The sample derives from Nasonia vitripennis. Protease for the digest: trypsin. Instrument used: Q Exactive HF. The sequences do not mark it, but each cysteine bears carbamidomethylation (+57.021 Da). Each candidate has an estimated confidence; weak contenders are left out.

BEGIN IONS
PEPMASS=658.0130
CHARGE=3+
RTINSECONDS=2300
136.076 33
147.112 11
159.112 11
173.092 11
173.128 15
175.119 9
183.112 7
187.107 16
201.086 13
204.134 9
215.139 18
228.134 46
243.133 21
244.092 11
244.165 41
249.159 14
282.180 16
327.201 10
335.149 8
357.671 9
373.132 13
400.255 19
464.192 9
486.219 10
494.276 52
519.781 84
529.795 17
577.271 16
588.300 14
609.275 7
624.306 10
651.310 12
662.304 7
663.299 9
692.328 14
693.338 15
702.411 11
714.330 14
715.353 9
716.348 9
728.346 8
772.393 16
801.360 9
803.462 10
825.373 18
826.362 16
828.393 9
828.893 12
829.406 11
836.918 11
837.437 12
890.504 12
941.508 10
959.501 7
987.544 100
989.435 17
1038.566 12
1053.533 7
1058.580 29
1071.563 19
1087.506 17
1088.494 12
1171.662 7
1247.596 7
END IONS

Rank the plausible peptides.
VSIENEELAPSTSSKPVGK [99%]

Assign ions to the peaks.
147.112 = y(1) +K, 204.134 = y(2) +G, 400.255 = y(4) +PV, 702.411 = y(7) +SSK, 803.462 = y(8) +T, 987.544 = y(10) +PS, 494.276 = y(10)++, 1058.580 = y(11) +A, 529.795 = y(11)++, 1171.662 = y(12) +L, 772.393 = y(15)++ +NEE, 836.918 = y(16)++ +E, 187.107 = b(2) +VS, 801.360 = b(7), 282.180 = b(3)-H2O, 159.112 = a(2), 373.132 = internal ENE, 486.219 = internal IENE, 588.300 = internal PSTSSK

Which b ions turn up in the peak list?
b2 and b7.